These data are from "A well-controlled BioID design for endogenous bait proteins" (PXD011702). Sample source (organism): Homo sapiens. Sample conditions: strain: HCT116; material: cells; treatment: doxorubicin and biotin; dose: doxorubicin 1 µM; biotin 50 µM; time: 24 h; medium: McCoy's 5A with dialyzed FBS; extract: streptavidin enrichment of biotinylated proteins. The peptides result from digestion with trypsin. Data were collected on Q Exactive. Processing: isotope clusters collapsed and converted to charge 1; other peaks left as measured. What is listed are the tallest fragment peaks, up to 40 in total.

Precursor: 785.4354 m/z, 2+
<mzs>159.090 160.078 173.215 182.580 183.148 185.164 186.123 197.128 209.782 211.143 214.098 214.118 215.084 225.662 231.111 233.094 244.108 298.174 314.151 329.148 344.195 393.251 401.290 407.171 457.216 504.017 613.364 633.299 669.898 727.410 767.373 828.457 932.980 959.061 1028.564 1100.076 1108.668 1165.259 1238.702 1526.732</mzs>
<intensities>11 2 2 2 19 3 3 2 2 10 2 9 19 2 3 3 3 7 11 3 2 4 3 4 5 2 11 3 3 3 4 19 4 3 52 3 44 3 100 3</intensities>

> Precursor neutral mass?
1568.856 Da, calculated as (m/z − 1.00728) × 2.

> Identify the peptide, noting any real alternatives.
MTVPISITNPDLLR
Assignment confidence: 0.99

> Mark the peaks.
401.290 y3, 613.364 y5, 727.410 y6, 828.457 y7, 1028.564 y9, 1238.702 y11, 233.094 b2, 215.084 b2-H2O, 314.151 b3-H2O, 183.148 int PI-CO, 197.128 int VP, 211.143 int PI, 298.174 int TVP

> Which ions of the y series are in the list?
y3, y5, y6, y7, y9 and y11.

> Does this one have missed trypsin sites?
Missed sites: 0.

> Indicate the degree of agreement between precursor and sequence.
Theoretical m/z 785.4371; mass error -2.1 ppm.

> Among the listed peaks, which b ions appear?
b2.